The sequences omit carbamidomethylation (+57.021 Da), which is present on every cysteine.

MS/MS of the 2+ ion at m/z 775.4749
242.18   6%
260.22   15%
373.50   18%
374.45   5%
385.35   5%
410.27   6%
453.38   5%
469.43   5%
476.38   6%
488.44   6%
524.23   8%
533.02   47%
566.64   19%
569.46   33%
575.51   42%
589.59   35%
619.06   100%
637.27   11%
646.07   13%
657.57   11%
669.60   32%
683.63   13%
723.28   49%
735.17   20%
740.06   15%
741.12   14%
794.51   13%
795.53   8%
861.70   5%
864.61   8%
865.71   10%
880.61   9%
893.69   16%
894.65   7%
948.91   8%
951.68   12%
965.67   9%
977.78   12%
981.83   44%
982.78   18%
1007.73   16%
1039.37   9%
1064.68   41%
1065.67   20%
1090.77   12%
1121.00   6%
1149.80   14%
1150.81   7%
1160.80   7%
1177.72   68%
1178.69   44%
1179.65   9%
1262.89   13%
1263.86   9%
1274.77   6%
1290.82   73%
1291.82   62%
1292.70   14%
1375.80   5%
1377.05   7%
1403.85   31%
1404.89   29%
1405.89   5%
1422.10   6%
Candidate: IAEVRPQVNGIILK (99%)
Mods: none
Formula: C70H124N20O19
Bond coverage: 10 of 13
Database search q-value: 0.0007
Fragment ions: 260.22 y2; 373.50 y3; 657.57 y6; 981.83 y9; 619.06 y11 2+; 683.63 y12 2+; 569.46 b5; 794.51 b7; 893.69 b8; 1007.73 b9; 1064.68 b10; 533.02 b10 2+; 1177.72 b11; 589.59 b11 2+; 1290.82 b12; 646.07 b12 2+; 1403.85 b13; 242.18 y2-H2O; 469.43 y4-NH3; 1160.80 b11-NH3; 385.35 a4; 865.71 a8; 1149.80 a11; 1262.89 a12; 1375.80 a13; 374.45 y3 isotope; 795.53 b7 isotope; 894.65 b8 isotope; 982.78 y9 isotope; 1065.67 b10 isotope; 1178.69 b11 isotope; 1291.82 b12 isotope; 1404.89 b13 isotope

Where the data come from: Digestion enzyme: trypsin. Instrument | LTQ Orbitrap Velos. Fragment tolerance: 0.5 m/z.